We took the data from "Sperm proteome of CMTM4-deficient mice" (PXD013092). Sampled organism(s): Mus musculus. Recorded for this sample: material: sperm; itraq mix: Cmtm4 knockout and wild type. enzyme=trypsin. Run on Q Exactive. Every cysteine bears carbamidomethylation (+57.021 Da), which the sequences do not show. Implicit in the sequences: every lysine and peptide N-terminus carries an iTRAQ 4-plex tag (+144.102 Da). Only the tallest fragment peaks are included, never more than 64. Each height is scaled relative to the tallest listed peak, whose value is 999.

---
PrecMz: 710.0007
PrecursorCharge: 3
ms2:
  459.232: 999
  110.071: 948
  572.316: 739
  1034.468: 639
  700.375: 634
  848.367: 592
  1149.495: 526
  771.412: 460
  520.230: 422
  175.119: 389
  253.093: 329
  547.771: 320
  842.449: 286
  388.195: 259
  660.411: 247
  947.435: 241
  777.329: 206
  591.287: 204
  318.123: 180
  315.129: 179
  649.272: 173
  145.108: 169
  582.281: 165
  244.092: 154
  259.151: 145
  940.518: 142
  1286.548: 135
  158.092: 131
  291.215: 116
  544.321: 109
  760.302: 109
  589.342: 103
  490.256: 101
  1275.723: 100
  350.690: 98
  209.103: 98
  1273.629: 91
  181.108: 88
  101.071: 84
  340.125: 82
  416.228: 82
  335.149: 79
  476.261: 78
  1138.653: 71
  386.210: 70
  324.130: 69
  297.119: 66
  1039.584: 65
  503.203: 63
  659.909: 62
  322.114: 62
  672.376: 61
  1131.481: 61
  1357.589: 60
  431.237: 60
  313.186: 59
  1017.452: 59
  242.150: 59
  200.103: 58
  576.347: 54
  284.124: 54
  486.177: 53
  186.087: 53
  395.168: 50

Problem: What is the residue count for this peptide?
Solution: Number of residues: 18.

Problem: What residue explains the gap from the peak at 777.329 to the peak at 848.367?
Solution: They sit 71.038 apart, and that matches alanine (A) (residue mass 71.037).

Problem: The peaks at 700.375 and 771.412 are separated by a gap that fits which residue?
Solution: Here the gap is 71.037, a match for alanine (A) with its residue mass of 71.037.

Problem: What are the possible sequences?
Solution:
#1 NEAIQAAHDSVAQEGQCR	0.99

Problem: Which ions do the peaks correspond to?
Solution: 101.071: imm Q | 110.071: imm H | 145.108: cleaved tag | 158.092: y1-NH3 | 175.119: y1 | 181.108: internal AH-CO | 186.087: internal GQ | 200.103: internal QA | 209.103: internal AH | 242.150: internal IQ | 253.093: internal HD | 259.151: b1 | 297.119: internal QEG-H2O | 313.186: internal AIQ | 315.129: internal QEG | 318.123: y2-NH3 | 322.114: internal HDS-H2O | 324.130: internal AHD | 335.149: y2 | 340.125: internal HDS | 388.195: b2 | 395.168: internal AAHD | 431.237: a3 | 459.232: b3 | 490.256: b8^2+ | 503.203: y4-NH3 | 520.230: y4 | 544.321: a4 | 547.771: b9^2+ | 572.316: b4 | 582.281: b10-H2O^2+ | 591.287: b10^2+ | 649.272: y5 | 672.376: a5 | 700.375: b5 | 760.302: y6-NH3 | 771.412: b6 | 777.329: y6 | 842.449: b7 | 848.367: y7 | 947.435: y8 | 1034.468: y9 | 1131.481: y10-H2O | 1149.495: y10 | 1286.548: y11 | 1357.589: y12